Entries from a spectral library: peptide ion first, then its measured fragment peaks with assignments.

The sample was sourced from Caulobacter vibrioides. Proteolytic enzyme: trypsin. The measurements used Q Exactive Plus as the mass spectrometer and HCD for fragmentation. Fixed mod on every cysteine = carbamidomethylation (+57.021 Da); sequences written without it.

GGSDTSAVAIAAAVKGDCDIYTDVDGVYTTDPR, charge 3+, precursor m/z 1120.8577
272.17 | 100 y2+
1338.62 | 10 y12+
908.44 | 9 y8+
1023.48 | 9 y9+
752.36 | 9 y6+
1237.56 | 7 y11+
1344.14 | 7
1501.67 | 6 y13+
576.22 | 5 b7+
558.22 | 4 b7-H2O+
746.33 | 4 b9+
2061.85 | 4 y18+
728.32 | 4 b9-H2O+
657.29 | 4 b8-H2O+
1095.98 | 2
2416.05 | 2
1122.55 | 2 y10+
1001.47 | 2 b12+
1308.63 | 2
400.14 | 2 b5-H2O+
589.29 | 2 y5+
1394.17 | 2
2415.10 | 2
497.30 | 2
689.29 | 2
675.29 | 2 b8+
426.27 | 2
418.15 | 2 b5+
888.39 | 2
1343.62 | 2 y25++
1251.58 | 2 y23++
1889.82 | 2 y16+
1614.76 | 2 y14+
1216.57 | 2
817.36 | 2
1472.20 | 2 y28++
1445.72 | 2
859.40 | 1 b10+
255.15 | 1 y2-NH3+
1145.52 | 1
313.19 | 1 int(AAAV)
317.11 | 1 b4+
254.16 | 1 y2-H2O+
Certainty: almost certain, 99%

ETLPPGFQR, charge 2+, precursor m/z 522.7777
351.19 | 100 y6++
86.10 | 93 imm(L/I)
701.37 | 73 y6+
604.32 | 60 y5+
301.06 | 42
302.66 | 41 y5++
213.09 | 36 b2-H2O+
300.06 | 29
167.06 | 26
299.06 | 21
195.08 | 20
262.15 | 17
231.10 | 15 b2+
169.05 | 13
168.06 | 13
175.12 | 12 y1+
326.17 | 11 b3-H2O+
418.03 | 10
547.28 | 10
646.36 | 9
507.27 | 8 y4+
717.39 | 8
223.06 | 5
185.09 | 5
129.10 | 5
347.97 | 5
91.06 | 5
346.97 | 5
102.06 | 5 a1+
203.10 | 5 a2+
804.42 | 5
84.08 | 5
684.35 | 4 y6-NH3+
120.08 | 4 imm(F)
136.08 | 4
73.05 | 4
303.06 | 4
362.03 | 4
183.15 | 3
814.45 | 3
240.09 | 3
101.07 | 3 imm(Q)
283.05 | 3
147.11 | 3
133.09 | 3
149.05 | 3
126.06 | 3
Certainty: almost certain, 99%

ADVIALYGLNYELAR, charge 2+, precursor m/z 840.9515
1098.56 | 100 y9+
935.50 | 85 y8+
1282.68 | 64 y11+
1211.64 | 54 y10+
286.14 | 53 b3+
175.12 | 34 y1+
399.23 | 32 b4+
470.26 | 28 b5+
185.13 | 16 int(IA)
357.18 | 13
371.19 | 11
765.39 | 11 y6+
157.13 | 10 int(IA-CO)
185.17 | 10
425.24 | 9
878.48 | 9 y7+
212.10 | 8
120.08 | 7
242.15 | 7
136.08 | 7 imm(Y)
Certainty: almost certain, 99%

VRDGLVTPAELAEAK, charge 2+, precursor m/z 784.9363
218.15 | 100 y2+
1038.55 | 76 b10+
129.10 | 69 y1-H2O+
1351.72 | 66 b13+
147.11 | 63 y1+
576.32 | 56 b11++
741.43 | 49 b7+
175.12 | 38
519.78 | 37 b10++
828.45 | 32 y8+
1222.68 | 31 b12+
1352.74 | 28
418.23 | 27 y4+
1151.65 | 26 b11+
347.19 | 25 y3+
1422.76 | 24 b14+
329.18 | 24 y3-H2O+
130.09 | 15 y1-NH3+
611.84 | 14 b12++
298.14 | 14 int(PAE)
136.08 | 12
371.20 | 11 b3+
723.42 | 10 b7-H2O+
373.52 | 10
201.09 | 9 int(AE)
640.38 | 9 b6+
185.13 | 8 int(LA)
239.15 | 8 b2-NH3+
228.26 | 8
662.84 | 8
383.27 | 8
301.13 | 7
200.14 | 7 y2-H2O+
Certainty: almost certain, 99%